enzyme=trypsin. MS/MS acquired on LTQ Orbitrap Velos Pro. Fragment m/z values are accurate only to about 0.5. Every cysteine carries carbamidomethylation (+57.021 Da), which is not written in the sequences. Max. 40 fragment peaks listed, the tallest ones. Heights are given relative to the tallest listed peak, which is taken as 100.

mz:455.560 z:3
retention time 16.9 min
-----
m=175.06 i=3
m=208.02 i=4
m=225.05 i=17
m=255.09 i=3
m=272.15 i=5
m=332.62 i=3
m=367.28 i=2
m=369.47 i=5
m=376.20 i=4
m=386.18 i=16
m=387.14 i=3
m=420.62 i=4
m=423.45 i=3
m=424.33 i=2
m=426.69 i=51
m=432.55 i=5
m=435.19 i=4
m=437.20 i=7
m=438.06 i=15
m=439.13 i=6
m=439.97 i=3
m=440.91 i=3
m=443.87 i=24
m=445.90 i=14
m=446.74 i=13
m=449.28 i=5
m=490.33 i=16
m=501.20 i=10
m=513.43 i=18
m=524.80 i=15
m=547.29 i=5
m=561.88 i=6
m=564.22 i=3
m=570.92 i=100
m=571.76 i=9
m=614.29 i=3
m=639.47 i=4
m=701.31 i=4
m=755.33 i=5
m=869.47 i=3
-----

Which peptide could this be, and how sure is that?
SHDRPASLDNPR - 99%

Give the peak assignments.
y1 175.06
b2 225.05
y2-NH3 255.09
y2 272.15
b6++ 332.62
b7++ 376.20
y3 386.18
y3 isotope 387.14
y11+++ 426.69
y8++ 435.19
b9++ 490.33
y4 501.20
y9++ 513.43
b10++ 547.29
y10++ 570.92
y5 614.29
y11++ 639.47
y6 701.31
y8 869.47